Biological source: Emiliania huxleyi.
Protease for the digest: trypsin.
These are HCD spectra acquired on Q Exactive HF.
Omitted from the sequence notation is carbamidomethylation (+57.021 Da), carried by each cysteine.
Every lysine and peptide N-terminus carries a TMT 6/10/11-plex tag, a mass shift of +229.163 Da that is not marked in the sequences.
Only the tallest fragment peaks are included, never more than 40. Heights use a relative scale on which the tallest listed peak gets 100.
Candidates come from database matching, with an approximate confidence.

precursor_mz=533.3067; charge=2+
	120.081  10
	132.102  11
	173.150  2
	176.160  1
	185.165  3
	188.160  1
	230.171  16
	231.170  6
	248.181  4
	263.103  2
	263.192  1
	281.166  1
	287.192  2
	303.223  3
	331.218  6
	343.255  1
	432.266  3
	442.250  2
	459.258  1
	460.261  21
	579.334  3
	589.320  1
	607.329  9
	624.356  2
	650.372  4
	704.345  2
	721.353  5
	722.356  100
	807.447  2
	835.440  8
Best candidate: TEFDLVL
Confidence in the match: 99%
Modifications: only the fixed ones | Explained intensity: 87% | Backbone bonds with an ion: 6 of 6 | Measured neutral mass: 1064.599 Da | Order not fixed by the main ion series: none
Fragment matches:
120.081: imm(F)
132.102: y1
230.171: cleaved tag
231.170: y2
263.103: internal FD
303.223: a1
331.218: b1
432.266: a2
442.250: b2-H2O
460.261: b2
579.334: a3
589.320: b3-H2O
607.329: b3
704.345: b4-H2O
722.356: b4
807.447: a5
835.440: b5